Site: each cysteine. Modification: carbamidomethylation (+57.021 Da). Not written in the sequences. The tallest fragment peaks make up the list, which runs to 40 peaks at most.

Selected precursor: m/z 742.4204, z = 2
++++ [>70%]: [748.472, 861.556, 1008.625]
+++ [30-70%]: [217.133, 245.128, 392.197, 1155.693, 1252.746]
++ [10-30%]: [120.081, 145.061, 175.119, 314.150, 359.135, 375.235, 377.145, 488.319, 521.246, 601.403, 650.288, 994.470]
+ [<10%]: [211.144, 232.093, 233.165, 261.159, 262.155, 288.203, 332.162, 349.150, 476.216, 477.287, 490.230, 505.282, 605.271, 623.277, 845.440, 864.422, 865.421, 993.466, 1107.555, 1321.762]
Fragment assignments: 175.119 = y1, 288.203 = y2, 375.235 = y3, 488.319 = y4, 601.403 = y5, 748.472 = y6, 861.556 = y7, 1008.625 = y8, 1155.693 = y9, 1252.746 = y10, 145.061 = b2, 232.093 = b3, 476.216 = b5, 623.277 = b6, 1321.762 = y11-H2O, 605.271 = b6-H2O, 865.421 = b8-H2O, 217.133 = int(PF-CO), 233.165 = int(FI-CO), 245.128 = int(PF), 261.159 = int(FI), 314.150 = int(SPF-H2O), 332.162 = int(SPF), 392.197 = int(PFF), 505.282 = int(PFFI), 120.081 = immonium F
Shortlist: {"SGSPFFIFLLSIR": "99%"}
Mods: none | Monoisotopic mass: 1482.8235 Da | Precursor mass error: +1.9 ppm | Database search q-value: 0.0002 | Precursor neutral mass: 1482.826 Da

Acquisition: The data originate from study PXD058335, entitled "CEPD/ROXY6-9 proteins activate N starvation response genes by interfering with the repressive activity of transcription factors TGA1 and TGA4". Organism(s): Arabidopsis thaliana. Sample conditions: strain: Col-0; material: root; treatment: biotin 150 µM, 1 h; extract: streptavidin pull-down of biotinylated proteins. Peptides were produced with trypsin as the protease. The measurements were made on Q Exactive HF. Processing: isotope clusters collapsed and converted to charge 1; other peaks left as measured.